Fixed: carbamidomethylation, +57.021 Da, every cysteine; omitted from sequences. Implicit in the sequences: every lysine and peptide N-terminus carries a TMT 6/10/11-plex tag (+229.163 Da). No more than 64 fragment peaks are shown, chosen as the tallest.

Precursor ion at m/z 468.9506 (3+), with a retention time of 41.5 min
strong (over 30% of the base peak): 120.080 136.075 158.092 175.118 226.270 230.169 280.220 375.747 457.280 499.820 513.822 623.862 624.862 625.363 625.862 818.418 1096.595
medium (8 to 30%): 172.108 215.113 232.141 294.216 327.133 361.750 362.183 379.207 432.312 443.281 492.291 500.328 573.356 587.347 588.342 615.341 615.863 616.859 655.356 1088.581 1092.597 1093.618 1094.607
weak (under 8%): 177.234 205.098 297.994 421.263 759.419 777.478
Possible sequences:
* KYYLFGR | confident, 99%
Monoisotopic mass: 1403.8331 Da | Precursor error: -2.2 ppm | Explained intensity: 42% | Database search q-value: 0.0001 | Precursor neutral mass: 1403.830 Da
What each peak is:
120.080 → Imm-F
136.075 → Imm-Y
158.092 → y1-17
175.118 → y1
215.113 → y2-17
230.169 → whole tag
232.141 → y2
294.216 → b1(2+)
362.183 → y3-17
375.747 → b2(2+)
379.207 → y3
457.280 → b3(2+)
492.291 → y4
513.822 → b4(2+)
615.863 → b6(2+)
655.356 → y5
818.418 → y6

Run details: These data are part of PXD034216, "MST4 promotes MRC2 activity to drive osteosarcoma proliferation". The sample material stems from Homo sapiens. Recorded for this sample: strain: SaOS-2; material: osteosarcoma cells; tmt mix: MST4 overexpression and empty vector control, three replicates each. Enzymatic digestion was performed using trypsin. Recorded with HCD fragmentation (instrument: Orbitrap Fusion).